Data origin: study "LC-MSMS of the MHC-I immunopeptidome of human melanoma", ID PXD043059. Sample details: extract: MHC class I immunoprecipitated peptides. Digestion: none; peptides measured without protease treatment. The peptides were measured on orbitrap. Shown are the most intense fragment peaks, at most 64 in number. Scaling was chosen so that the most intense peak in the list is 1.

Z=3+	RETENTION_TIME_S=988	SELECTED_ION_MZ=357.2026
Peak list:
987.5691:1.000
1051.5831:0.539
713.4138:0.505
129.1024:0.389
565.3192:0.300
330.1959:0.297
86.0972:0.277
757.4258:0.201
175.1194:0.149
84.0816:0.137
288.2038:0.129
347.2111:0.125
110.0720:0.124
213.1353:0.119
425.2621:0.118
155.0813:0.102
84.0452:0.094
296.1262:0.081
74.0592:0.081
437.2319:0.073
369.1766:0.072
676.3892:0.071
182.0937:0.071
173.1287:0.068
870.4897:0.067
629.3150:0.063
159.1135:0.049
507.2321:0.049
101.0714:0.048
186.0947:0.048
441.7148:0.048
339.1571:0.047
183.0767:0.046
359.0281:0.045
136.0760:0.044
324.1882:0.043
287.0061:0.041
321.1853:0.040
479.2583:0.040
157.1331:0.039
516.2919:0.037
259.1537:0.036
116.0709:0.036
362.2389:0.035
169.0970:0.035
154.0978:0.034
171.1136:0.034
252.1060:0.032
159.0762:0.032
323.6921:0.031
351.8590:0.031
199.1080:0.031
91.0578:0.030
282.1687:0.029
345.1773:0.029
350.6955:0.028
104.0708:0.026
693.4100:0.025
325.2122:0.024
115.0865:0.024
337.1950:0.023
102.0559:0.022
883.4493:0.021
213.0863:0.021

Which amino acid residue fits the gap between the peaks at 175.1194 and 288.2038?
Between the peaks lies a gap of 113.0844, matching leucine or isoleucine (L/I), for which the residue mass is 113.0841.

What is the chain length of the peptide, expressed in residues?
The peptide has 9 residues.

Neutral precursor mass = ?
That works out to 1068.586 Da: (m/z − 1.00728) × 3.

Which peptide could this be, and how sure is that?
QAIKGM(ox)HIR
Assignment confidence: firm

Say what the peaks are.
m/z 84.05: imm Q-NH3
m/z 84.08: imm K-NH3
m/z 86.10: imm L/I
m/z 101.07: a1+
m/z 110.07: imm H
m/z 175.12: y1+
m/z 182.09: b2-H2O+
m/z 183.08: b2-NH3+
m/z 213.14: y3++
m/z 288.20: y2+
m/z 425.26: y3+
m/z 565.32: y5-CH4SO+
m/z 629.32: y5+
m/z 870.49: y7+